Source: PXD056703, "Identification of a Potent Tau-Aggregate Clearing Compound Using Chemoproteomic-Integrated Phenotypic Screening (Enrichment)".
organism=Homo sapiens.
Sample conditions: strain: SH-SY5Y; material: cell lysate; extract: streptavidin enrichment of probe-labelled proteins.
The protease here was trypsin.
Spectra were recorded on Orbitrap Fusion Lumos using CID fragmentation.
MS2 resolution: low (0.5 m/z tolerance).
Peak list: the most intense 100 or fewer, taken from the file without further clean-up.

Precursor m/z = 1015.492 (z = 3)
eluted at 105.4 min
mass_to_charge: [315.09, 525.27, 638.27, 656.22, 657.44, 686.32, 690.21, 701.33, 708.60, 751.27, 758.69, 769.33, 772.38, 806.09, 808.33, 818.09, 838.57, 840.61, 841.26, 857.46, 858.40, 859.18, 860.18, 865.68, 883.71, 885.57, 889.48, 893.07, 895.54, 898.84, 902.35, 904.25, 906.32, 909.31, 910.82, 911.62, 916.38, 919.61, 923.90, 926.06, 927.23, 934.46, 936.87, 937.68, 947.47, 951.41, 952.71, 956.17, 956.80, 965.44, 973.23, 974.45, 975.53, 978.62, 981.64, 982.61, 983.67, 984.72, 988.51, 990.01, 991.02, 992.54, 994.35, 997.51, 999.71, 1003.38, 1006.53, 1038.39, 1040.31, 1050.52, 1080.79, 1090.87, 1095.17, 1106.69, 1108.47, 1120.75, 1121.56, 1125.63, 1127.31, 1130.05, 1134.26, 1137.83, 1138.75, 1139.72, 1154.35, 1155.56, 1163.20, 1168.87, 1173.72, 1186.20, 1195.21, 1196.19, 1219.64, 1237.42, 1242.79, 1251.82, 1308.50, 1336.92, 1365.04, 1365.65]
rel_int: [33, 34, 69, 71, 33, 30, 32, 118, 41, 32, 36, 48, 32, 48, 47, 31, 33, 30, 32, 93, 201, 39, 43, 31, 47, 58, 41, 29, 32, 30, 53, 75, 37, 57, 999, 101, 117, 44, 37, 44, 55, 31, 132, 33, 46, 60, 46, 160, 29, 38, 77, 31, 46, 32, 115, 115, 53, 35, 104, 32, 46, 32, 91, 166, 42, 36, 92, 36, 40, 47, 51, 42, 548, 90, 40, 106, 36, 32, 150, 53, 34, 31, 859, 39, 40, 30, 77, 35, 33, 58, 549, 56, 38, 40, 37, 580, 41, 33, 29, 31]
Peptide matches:
1. LSDGGLLLSYDGSSYTTYM(ox)K(tmt)EEVDR [0.99]
Chemical formula: C129[13C]4H207N30[15N]O48S; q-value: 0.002; Protein match: Acetyl-CoA carboxylase 1 (ACACA, Q13085); Protein positions: 709-733
Peak annotations: 910.82 (y22 3+), 1138.75 (y17 2+), 1251.82 (y19 2+), 1195.21 (y18 2+), 1095.17 (y16 2+), 956.17 (y14 2+), 1106.69 (a11), 656.22 (b7), 769.33 (b8), 1365.65 (b14)